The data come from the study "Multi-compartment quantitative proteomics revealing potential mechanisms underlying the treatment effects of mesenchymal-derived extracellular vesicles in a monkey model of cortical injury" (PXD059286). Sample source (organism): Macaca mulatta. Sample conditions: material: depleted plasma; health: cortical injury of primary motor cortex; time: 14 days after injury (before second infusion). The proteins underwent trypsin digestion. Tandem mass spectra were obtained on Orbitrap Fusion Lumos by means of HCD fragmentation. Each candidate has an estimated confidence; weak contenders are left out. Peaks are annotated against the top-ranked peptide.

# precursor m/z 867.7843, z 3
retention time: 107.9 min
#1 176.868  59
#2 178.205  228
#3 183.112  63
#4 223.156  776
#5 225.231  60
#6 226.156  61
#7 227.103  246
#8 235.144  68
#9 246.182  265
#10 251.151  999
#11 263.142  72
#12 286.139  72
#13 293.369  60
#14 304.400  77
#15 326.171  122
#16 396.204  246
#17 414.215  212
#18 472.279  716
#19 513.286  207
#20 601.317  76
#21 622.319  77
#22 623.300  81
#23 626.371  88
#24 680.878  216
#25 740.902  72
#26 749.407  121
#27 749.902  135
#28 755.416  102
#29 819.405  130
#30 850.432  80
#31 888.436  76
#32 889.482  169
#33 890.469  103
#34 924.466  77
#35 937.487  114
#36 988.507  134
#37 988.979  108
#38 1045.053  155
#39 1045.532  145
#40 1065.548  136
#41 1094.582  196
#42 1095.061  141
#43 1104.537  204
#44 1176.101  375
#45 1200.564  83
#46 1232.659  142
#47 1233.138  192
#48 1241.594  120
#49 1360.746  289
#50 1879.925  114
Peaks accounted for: nothing assigned
Rank 1: not identified